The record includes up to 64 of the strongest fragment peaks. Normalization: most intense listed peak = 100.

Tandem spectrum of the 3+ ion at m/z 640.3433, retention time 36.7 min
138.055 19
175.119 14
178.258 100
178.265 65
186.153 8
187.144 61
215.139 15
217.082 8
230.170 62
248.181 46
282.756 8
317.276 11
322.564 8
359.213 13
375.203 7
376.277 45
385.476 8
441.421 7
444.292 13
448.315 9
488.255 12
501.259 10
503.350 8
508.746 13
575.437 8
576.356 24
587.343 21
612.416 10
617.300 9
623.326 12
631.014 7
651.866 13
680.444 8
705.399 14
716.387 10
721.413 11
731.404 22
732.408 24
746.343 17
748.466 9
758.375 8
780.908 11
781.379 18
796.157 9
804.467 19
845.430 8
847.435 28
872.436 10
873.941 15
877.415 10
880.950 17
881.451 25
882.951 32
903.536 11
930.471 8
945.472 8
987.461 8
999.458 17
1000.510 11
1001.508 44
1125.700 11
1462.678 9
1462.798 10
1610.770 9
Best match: [TMT6plex]-EEEENRVVEAEK[TMT6plex], secure
Chemical formula: C75[13C]8H137N19[15N]2O30; Calculated monoisotopic mass: 1918.0049 Da; Mass error: +1.6 ppm; Matched intensity: 27%; Bond coverage: 9 of 11; Source protein: SEC23-interacting protein isoform X1 (Sec23ip, A0A8C2MIY7); Observed mass: 1918.008 Da; Order not shown by the fragments: N5-R6, A10-E11
Fragment matches:
ion	m/z
cleaved tag	230.170
y1	376.277
y3	576.356
y8 2+	587.343
y5	804.467
b4	746.343
b6-NH3	999.458
y4	705.399
b6 2+	508.746
b1	359.213
y9 2+	651.866
b2	488.255
y11 2+	780.908
y6	903.536
y10 2+	716.387
b3	617.300

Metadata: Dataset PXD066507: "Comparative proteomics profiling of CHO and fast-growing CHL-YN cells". The sample was sourced from Cricetulus griseus. RIPA lysis, DTT/iodoacetamide, SP3 cleanup, on-bead trypsin digestion, TMT10plex labelling, pooling, basic reversed-phase fractionation into 24 fractions; nanoLC C18 90 min gradient, Orbitrap Fusion Lumos, data-dependent top-15 HCD MS2. Sample conditions: tmt channels: CHO-K1-IgG cells, CHL-YN-IgG cells, lung tissue (triplicates); fraction: 23. Protein cleavage by trypsin. Instrument: Orbitrap Fusion Lumos; fragmentation: HCD.